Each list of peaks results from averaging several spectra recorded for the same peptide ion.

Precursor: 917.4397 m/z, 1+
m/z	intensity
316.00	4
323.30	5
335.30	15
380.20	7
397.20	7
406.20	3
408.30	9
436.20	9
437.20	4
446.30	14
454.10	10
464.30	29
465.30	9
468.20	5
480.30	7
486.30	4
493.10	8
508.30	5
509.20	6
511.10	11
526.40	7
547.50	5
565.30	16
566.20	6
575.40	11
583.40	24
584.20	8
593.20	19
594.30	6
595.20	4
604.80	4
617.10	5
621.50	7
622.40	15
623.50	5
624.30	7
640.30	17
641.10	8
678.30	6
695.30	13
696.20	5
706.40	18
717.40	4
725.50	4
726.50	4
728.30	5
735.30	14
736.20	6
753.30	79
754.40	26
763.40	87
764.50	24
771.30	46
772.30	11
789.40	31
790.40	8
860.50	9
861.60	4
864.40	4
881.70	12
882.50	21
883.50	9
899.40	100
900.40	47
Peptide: GPGLEEGMK
Assignment confidence: 99%
Competing matches: none
Mods: none
Chemical formula: C38H64N10O14S
Theoretical neutral mass: 916.4324 Da
Share of listed intensity explained: 65%
Protein: 2-dehydro-3-deoxyphosphooctonate aldolase (kdsA, P0A715)
Protein positions: 71-79
Protein's organism: Escherichia coli
Stretches of unproven order: none
Interpreted peaks: precursor-H2O = 899.40 | y7 = 763.40 | b8-H2O = 753.30 | b8 = 771.30 | y4 = 464.30 | b8-H2O M+1 = 754.40 | y7 M+1 = 764.50 | b6 = 583.40 | y5 = 593.20 | y6 = 706.40 | b7 = 640.30 | b6-H2O = 565.30 | b7-H2O = 622.40 | y3 = 335.30 | y4-H2O = 446.30 | y5-H2O = 575.40 | b8 M+1 = 772.30 | b5 = 454.10 | y8 = 860.50 | y4 M+1 = 465.30 | b5-H2O = 436.20 | b6-H2O M+1 = 566.20 | y5 M+1 = 594.30 | b7-H2O M+1 = 623.50 | y8 M+1 = 861.60

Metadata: Species: Escherichia coli. Fragment ions were generated by CID. Fragment m/z values are accurate only to about 0.5.